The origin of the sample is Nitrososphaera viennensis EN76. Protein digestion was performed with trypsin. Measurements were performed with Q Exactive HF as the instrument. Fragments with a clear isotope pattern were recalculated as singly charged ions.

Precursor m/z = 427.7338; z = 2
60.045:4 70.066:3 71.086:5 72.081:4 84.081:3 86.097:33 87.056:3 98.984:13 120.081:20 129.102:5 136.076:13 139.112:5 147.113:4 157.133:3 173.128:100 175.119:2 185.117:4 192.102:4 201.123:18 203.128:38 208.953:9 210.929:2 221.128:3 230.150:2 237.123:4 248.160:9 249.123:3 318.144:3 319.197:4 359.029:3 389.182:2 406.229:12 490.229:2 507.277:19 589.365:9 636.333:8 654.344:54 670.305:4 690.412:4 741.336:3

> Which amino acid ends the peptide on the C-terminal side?
Lysine, written K.

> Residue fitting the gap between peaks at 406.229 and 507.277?
Here the gap is 101.048, a match for threonine (T) with its residue mass of 101.048.

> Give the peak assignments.
| m/z | ion |
|---|---|
| 60.045 | a1 |
| 84.081 | imm K-NH3 |
| 86.097 | imm L/I |
| 120.081 | imm F |
| 129.102 | y1-H2O |
| 147.113 | y1 |
| 173.128 | a2 |
| 201.123 | b2 |
| 221.128 | internal-FT-CO |
| 230.150 | y2-H2O |
| 248.160 | y2 |
| 249.123 | internal-FT |
| 319.197 | y3 |
| 406.229 | y4 |
| 507.277 | y5 |
| 636.333 | y6-H2O |
| 654.344 | y6 |

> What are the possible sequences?
SLFTSATK, 0.99

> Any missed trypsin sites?
Count: 0.

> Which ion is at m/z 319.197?
The ion at m/z 319.197 is y3, corresponding to the last 3 residues (ATK), charge 1+.